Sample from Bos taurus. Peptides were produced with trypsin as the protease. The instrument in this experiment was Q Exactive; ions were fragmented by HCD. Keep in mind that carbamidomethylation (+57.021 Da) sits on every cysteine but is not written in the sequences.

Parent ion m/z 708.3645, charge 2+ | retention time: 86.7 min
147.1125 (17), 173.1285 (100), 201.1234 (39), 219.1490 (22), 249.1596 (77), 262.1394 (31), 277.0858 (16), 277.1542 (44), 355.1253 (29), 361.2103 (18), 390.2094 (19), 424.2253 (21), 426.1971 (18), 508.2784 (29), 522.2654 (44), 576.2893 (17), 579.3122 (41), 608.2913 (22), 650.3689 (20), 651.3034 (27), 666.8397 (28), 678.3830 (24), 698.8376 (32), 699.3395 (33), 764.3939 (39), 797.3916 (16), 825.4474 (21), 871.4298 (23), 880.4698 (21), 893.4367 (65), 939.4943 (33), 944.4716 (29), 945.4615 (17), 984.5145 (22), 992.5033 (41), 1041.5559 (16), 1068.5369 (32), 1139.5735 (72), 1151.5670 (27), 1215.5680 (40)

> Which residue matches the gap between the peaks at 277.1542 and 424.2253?
Peak-to-peak difference 147.0711; matches phenylalanine (F), residue mass 147.0684.

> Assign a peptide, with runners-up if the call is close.
YIFVELEPYSR
Estimated probability: 99%

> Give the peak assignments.
a2: 249.1596
b2: 277.1542
b3: 424.2253
y4: 522.2654
y5: 651.3034
y6: 764.3939
y7: 893.4367
y8: 992.5033
y9: 1139.5735
Looks chimeric with: TVM(ox)ENFVAFVDK (2+), giving y1 147.1125, b2 201.1234, y2 262.1394, y3 361.2103, y4 508.2784, y5 579.3122, y6 678.3830, y7 825.4474, y8 939.4943, y9 1068.5369, y10 1215.5680